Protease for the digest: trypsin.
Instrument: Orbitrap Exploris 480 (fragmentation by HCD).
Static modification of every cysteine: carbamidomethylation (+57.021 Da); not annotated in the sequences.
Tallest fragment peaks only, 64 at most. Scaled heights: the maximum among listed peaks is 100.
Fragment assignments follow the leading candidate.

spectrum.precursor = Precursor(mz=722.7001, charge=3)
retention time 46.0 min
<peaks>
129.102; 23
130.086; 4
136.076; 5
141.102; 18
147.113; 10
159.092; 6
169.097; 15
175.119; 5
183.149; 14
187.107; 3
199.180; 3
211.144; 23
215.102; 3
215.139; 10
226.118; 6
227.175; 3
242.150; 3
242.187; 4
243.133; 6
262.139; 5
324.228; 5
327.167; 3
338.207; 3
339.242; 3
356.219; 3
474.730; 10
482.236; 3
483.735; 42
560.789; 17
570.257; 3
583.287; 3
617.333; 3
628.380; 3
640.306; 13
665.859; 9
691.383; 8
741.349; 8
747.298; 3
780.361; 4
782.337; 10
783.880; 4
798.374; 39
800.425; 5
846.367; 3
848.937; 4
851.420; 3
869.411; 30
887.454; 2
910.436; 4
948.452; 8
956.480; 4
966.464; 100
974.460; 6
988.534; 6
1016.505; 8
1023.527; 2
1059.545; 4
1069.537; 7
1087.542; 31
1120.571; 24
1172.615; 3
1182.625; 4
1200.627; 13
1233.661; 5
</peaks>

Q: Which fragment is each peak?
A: 136.076: imm Y, 141.102: int. PA-CO, 159.092: imm W, 169.097: int. PA, 175.119: y1, 183.149: int. IP-CO, 211.144: int. IP, 226.118: int. PAG, 242.187: b2, 324.228: b3-NH3, 327.167: int. PAGT, 474.730: y10-H2O++, 482.236: y4, 483.735: y10++, 583.287: y5, 628.380: b5, 640.306: y6, 741.349: y7, 780.361: y8-H2O, 798.374: y8, 800.425: b7, 869.411: y9, 887.454: b8, 948.452: y10-H2O, 966.464: y10, 1016.505: b9, 1059.545: a10, 1069.537: b10-H2O, 1087.542: b10, 1182.625: b11-H2O, 1200.627: b11

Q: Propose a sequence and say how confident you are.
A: {"IKVTWGDSEAIPAGTGTYGSR": 0.99}

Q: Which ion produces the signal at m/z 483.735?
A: You are looking at y10++ at m/z 483.735, which corresponds to the last 10 residues (PAGTGTYGSR), charge 2+.

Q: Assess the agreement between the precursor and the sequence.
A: The deviation from the calculated m/z of 722.6990 is +1.5 ppm.